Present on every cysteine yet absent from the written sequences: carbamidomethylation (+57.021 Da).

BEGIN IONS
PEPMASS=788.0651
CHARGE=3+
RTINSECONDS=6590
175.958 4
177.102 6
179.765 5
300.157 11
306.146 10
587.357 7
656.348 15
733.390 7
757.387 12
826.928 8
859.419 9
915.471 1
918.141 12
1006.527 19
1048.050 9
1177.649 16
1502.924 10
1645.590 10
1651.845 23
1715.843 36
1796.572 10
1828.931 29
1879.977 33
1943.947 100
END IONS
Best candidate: GFTIDLWAM(ox)PVQRPYNPNAR
Match probability: 0.40
Runners-up: GFTLDLWAM(ox)PVQRPYNPNAR (0.40); GFTIDLW(ox)AMPVQRPYNPNAR (0.10)
Neutral mass: 2361.173 Da
Fragment annotation (first sequence): 177.10 [a2], 306.15 [b3], 656.35 [y11++], 757.39 [b13-H2O++], 1651.85 [y14-CH4SO], 1715.84 [y14], 1828.93 [y15], 1943.95 [y16]

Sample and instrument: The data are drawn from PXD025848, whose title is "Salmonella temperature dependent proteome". The sample is from Salmonella enterica subsp. enterica serovar Typhimurium str. 14028S. Sample conditions: strain: 14028s (NCTC 12023); genotype: wild type; material: whole cell lysate; treatment: growth temperature 20 °C; medium: LB medium. The digest was prepared with trypsin. The peptides were measured on Q Exactive.